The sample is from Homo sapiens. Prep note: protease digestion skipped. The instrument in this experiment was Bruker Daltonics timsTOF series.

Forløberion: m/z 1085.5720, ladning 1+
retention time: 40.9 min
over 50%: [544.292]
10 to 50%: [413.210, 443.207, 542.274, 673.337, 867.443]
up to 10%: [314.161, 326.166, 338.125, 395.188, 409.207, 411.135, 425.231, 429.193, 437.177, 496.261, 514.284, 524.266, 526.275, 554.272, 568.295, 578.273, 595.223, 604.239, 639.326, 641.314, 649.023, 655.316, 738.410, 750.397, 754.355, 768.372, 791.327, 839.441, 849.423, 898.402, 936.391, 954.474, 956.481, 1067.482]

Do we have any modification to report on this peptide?
Modifications to report: none.

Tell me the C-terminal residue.
The residue is leucine or isoleucine (L/I).

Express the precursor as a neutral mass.
1084.565 Da, calculated as (m/z − 1.00728) × 1.

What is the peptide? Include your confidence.
VEALEPEVSL (prob. 99%)

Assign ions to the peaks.
544.29 y5
867.44 b8
542.27 b5
673.34 y6
443.21 int(EALE)
768.37 b7
639.33 b6
954.47 b9
655.32 y6-18
326.17 int(PEV)
839.44 y8-18
526.28 y5-18
524.27 b5-18
514.28 a5
849.42 b8-18

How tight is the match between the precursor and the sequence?
The calculated value is m/z 1085.5725, and the resulting error is -0.4 ppm.

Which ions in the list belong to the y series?
y5 and y6.